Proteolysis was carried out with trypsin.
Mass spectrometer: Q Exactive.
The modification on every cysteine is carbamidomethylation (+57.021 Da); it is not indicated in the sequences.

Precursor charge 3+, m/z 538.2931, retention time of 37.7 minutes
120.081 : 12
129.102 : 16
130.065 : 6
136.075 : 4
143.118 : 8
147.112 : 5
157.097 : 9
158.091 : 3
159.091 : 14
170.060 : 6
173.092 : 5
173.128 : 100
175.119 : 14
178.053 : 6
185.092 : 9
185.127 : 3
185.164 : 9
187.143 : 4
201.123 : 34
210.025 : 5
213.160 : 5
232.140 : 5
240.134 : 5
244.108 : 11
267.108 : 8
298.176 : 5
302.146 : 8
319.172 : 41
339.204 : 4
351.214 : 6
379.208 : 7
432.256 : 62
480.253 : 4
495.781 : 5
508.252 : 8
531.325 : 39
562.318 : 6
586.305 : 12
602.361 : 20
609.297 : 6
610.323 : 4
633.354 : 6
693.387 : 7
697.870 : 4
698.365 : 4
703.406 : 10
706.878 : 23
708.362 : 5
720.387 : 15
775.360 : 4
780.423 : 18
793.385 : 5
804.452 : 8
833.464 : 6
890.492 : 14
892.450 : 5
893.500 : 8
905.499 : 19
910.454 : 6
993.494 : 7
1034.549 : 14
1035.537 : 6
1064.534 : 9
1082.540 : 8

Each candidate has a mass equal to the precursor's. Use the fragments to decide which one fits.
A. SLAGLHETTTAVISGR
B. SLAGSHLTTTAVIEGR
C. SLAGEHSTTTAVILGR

Answer: A (SLAGLHETTTAVISGR). Matched b and y fragment ions: 16 for A, 4 for B and 4 for C.

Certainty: near certain
Marked peaks: y1 +R at 175.119, y2 +G at 232.140, y3 +S at 319.172, y4 +I at 432.256, y5 +V at 531.325, y6 +A at 602.361, y7 +T at 703.406, y8 +T at 804.452, y9 +T at 905.499, y10 +E at 1034.549, y11²⁺ +H at 586.305, y14²⁺ +AGL at 706.878, b2 +SL at 201.123, b7 at 708.362, b9 +TT at 910.454, b11 +TA at 1082.540, y1-NH3 at 158.091, y3-NH3 at 302.146, y14-H2O²⁺ at 697.870, y14-NH3²⁺ at 698.365, b9-H2O at 892.450, b10-H2O at 993.494, b11-H2O at 1064.534, a2 at 173.128, internal TA at 173.092, internal LA at 185.127, internal VI-CO at 185.164, internal VI at 213.160, internal HE at 267.108, internal AGLH at 379.208
Probably co-isolated: WGLSAAGSVTK, 2+, precursor 538.79. Ions: y1 at 147.112, b2 at 244.108, y6 at 562.318, y7 at 633.354, y8 at 720.387, y10 at 890.492